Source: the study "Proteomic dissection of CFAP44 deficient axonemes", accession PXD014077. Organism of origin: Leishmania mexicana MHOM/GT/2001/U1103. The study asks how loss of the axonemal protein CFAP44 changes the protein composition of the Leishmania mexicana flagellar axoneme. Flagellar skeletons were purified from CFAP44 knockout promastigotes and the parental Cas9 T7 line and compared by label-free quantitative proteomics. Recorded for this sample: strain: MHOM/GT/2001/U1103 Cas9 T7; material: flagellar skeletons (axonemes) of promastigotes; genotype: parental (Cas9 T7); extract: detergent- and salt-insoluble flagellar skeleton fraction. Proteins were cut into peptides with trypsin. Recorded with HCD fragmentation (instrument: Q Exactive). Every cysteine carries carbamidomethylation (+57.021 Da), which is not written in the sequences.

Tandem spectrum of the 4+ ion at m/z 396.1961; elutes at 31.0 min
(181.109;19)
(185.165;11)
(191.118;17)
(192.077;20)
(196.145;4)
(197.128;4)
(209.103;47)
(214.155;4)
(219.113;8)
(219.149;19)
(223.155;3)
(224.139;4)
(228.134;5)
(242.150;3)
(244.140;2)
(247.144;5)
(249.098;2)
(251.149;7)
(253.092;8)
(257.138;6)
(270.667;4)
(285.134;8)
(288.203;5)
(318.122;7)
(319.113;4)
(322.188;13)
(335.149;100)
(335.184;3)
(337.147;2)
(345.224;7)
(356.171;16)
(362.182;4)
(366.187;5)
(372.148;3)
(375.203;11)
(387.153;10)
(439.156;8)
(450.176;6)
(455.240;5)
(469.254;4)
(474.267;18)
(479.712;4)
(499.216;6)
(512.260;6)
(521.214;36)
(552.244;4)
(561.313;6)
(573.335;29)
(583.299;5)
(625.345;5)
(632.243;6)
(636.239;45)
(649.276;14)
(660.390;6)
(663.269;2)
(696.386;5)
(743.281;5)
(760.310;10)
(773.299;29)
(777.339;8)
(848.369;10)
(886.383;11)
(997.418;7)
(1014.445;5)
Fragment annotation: 335.149 = y2 +CR; 450.176 = y3 +D; 521.214 = y4 +A; 636.239 = y5 +D; 773.299 = y6 +H; 387.153 = y6^2+; 886.383 = y7 +L; 1014.445 = y8 +Q; 322.188 = b3 +LAH; 469.254 = b4 +F; 696.386 = b6 +VQ; 318.122 = y2-17; 997.418 = y8-17; 499.216 = y8-17^2+; 181.109 = internal AH-28; 209.103 = internal AH; 214.155 = internal QL-28; 219.149 = internal FV-28; 223.155 = internal LH-28; 228.134 = internal VQ; 242.150 = internal QL; 247.144 = internal FV; 251.149 = internal LH; 253.092 = internal HD; 257.138 = internal HF-28; 285.134 = internal HF; 356.171 = internal AHF; 375.203 = internal FVQ; 439.156 = internal HDAD; 455.240 = internal AHFV; 512.260 = internal HFVQ
Suggested sequence: LAHFVQLHDADCR [99%]
Mods: only the fixed ones
Mass error: +2.2 ppm
Share of listed intensity explained: 66%
Bonds covered: 9 of 12
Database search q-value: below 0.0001
Protein: Radial spokehead-like protein (LMXM_07_0930, E9ALB0)
Residues: 193-205
Protein's organism: Leishmania mexicana
Stretches of unproven order: L1-H3, C12-R13